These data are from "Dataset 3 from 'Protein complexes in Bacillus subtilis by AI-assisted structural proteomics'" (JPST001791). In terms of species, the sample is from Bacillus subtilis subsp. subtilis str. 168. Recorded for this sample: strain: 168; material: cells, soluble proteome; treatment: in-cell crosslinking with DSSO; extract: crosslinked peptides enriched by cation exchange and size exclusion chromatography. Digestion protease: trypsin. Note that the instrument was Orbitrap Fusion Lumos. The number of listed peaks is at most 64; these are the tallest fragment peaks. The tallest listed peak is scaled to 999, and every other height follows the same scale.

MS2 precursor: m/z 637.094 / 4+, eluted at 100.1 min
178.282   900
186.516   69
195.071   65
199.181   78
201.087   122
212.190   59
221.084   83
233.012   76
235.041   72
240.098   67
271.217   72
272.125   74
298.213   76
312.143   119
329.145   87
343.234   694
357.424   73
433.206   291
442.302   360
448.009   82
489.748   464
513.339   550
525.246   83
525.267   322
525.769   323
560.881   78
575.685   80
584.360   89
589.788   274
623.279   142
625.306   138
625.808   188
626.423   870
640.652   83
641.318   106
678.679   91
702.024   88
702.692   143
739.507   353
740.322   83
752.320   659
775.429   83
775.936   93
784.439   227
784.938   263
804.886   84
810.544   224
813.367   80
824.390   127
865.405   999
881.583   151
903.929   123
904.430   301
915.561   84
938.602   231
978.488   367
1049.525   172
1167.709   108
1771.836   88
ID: HEQIDELIAEAEQTGAAILAVPVK 0.99
Mods: none; Formula: C112H185N29O38; Calculated mass: 2544.3435 Da; Intensity explained: 74%; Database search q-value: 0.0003; Protein match: 2-C-methyl-D-erythritol 4-phosphate cytidylyltransferase (ispD, Q06755); Organism: Bacillus subtilis; Measured neutral mass: 2544.347 Da; Residues the ladder does not order: H1-D5, Q13-T14, P22-K24
Identified fragments:
343.234: y3
442.302: y4
513.339: y5
626.423: y6
739.507: y7
810.544: y8
881.583: y9
938.602: y10
1167.709: y12
584.360: y12²⁺
784.439: y16²⁺
623.279: b5
312.143: b5²⁺
752.320: b6
865.405: b7
433.206: b7²⁺
978.488: b8
489.748: b8²⁺
1049.525: b9
525.267: b9²⁺
589.788: b10²⁺
625.306: b11²⁺
903.929: b17²⁺
775.429: y16-H2O²⁺
201.087: int. AE
272.125: int. AEA
298.213: int. LIA
329.145: int. AEQ
525.769: b9²⁺+i
625.808: b11²⁺+i
775.936: y16-H2O²⁺+i
784.938: y16²⁺+i